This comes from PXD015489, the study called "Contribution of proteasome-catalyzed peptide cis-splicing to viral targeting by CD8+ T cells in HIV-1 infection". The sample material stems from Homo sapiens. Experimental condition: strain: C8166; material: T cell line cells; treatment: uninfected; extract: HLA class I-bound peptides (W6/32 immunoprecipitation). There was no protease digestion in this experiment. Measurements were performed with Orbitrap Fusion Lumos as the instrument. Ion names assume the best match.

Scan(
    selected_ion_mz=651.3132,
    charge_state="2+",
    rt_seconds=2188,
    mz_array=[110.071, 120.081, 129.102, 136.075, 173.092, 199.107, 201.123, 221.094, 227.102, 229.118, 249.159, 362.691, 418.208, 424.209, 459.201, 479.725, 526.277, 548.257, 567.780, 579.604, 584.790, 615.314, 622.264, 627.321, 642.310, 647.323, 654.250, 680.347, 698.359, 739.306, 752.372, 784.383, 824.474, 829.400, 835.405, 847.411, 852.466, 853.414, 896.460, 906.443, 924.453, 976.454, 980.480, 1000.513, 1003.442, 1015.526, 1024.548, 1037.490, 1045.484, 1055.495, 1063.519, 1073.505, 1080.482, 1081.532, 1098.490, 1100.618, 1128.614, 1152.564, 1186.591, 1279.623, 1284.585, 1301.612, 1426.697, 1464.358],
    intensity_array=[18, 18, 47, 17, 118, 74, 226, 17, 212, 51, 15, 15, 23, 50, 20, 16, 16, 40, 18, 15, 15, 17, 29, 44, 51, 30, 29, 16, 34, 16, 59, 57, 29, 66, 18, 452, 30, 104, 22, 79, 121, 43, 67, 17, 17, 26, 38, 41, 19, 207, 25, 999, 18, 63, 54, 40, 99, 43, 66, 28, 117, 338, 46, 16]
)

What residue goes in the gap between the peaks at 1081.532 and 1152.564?
A residue mass of 71.037, that of alanine (A), matches the observed gap of 71.032.

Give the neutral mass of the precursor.
1300.612 Da = 2 × (m/z − 1.00728).

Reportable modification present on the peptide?
Nope.

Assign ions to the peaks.
221.09 (y2 +AM) | 459.20 (y4 +HT) | 622.26 (y5 +Y) | 847.41 (y7 +PK) | 424.21 (y7(2+)) | 976.45 (y8 +E) | 1073.51 (y9 +P) | 1186.59 (y10 +L) | 229.12 (b2 +DL) | 980.48 (b8) | 1081.53 (b9 +T) | 1152.56 (b10 +A) | 829.40 (y7-18) | 479.73 (y8-18(2+)) | 1055.50 (y9-18) | 584.79 (y10-18(2+)) | 1063.52 (b9-18) | 567.78 (b10-18(2+)) | 201.12 (a2) | 642.31 (precursor-18(2+)) | 1301.61 (precursor) | 173.09 (internal-TA) | 199.11 (internal-PE-28) | 227.10 (internal-PE) | 526.28 (internal-PKYH) | 615.31 (internal-PEPKY) | 627.32 (internal-PKYHT) | 698.36 (internal-PKYHTA) | 752.37 (internal-PEPKYH) | 110.07 (immonium H) | 136.08 (immonium Y)

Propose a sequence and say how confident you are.
DLPEPKYHTAM
Assignment confidence: 0.99
Other candidates: -

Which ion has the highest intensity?
At m/z 1073.505: y9, corresponding to the last 9 residues (PEPKYHTAM), charge 1+.

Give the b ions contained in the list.
b2, b8, b9 and b10.